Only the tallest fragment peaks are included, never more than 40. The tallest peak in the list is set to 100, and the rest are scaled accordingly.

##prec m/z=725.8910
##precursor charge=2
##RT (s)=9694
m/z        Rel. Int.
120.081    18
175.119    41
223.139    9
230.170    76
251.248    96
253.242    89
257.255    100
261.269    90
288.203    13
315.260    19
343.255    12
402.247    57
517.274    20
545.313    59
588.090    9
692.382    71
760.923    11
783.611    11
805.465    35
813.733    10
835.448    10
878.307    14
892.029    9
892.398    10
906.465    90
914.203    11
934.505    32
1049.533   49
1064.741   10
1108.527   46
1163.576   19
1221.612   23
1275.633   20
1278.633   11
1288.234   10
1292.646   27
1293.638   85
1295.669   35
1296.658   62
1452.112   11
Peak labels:
mz,ion
175.12,y1
288.20,y2
402.25,y3
517.27,y4
906.47,y7
1108.53,y9
343.26,b1
545.31,b3
692.38,b4
805.47,b5
934.51,b6
1049.53,b7
1163.58,b8
315.26,a1
120.08,Imm-F
230.17,whole tag
Putative peptide: [TMT6plex]-LSDFLEDNIR (confidence 99%)
Precursor mass error: +0.6 ppm
Matched intensity: 46%
Cleavages seen: 8 of 9
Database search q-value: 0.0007
Observed mass: 1449.767 Da
Residues the ladder does not order: S2-D3

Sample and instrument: Sample origin: Mytilus galloprovincialis. Conditions of this sample: run type: fraction series; material: gills; mixed conditions: control, solvent control (acetone) and TDCPP 10 µg/L at 7 and 28 days; extract: high pH reversed-phase peptide fraction; fraction: fraction 4. Protease used: trypsin. Instrument for these spectra: LTQ Orbitrap Elite.